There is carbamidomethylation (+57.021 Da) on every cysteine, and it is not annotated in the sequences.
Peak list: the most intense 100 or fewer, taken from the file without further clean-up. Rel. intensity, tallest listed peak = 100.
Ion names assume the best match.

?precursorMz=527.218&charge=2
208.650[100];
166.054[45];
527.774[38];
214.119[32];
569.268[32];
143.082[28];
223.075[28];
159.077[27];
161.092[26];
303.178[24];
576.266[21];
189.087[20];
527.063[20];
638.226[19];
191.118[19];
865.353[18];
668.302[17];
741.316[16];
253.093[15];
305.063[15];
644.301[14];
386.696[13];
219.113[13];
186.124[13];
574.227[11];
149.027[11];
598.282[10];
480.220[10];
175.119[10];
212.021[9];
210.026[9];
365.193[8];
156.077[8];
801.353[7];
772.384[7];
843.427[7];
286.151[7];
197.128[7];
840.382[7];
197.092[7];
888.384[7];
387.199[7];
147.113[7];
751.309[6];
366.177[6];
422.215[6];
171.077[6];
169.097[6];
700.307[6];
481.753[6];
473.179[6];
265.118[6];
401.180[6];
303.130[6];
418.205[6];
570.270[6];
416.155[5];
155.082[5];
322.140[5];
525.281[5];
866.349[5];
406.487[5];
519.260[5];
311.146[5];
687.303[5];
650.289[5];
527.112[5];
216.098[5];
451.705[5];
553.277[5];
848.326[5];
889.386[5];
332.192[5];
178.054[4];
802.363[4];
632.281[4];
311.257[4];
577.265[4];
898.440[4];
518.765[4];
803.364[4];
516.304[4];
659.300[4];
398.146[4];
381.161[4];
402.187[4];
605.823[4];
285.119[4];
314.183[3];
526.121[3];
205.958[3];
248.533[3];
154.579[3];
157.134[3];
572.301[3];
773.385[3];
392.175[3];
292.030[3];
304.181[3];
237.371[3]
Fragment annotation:
- 166.054: y1 +M[Oxidation]
- 223.075: y2 +G
- 638.226: y5 +HDY
- 751.309: y6 +L
- 865.353: y7 +N
- 189.087: b2 +ST
- 303.130: b3 +N
- 553.277: b5 +LH
- 668.302: b6 +D
- 888.384: b8 +YG
- 159.077: y2-CH4SO
- 322.140: y3-CH4SO
- 574.227: y5-CH4SO
- 801.353: y7-CH4SO
- 848.326: y7-NH3
- 171.077: b2-H2O
- 285.119: b3-H2O
- 650.289: b6-H2O
- 161.092: a2
- 525.281: a5
- 365.193: internal NLH
- 366.177: internal LHD
- 416.155: internal HDY
- 473.179: internal HDYG
- 480.220: internal NLHD
- 802.363: y7-CH4SO iso1
- 803.364: y7-CH4SO iso2
- 866.349: y7 iso1
- 889.386: b8 iso1
Assignment: STNLHDYGM[Oxidation] - 99%
Chemical formula: C43H64N12O17S
Matched intensity: 32%
Bonds covered: 7 of 8
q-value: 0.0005
Specificity: one end was not made by the enzyme

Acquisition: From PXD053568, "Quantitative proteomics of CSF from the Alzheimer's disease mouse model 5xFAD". The sample was prepared from Mus musculus. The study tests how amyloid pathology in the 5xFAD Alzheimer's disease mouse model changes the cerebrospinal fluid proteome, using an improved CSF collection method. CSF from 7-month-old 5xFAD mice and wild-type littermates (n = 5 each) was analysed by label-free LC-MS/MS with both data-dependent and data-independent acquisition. Experimental condition: material: cerebrospinal fluid. The peptides come from proteins digested with trypsin. Fragmentation was carried out by HCD, with Q Exactive HF as the instrument.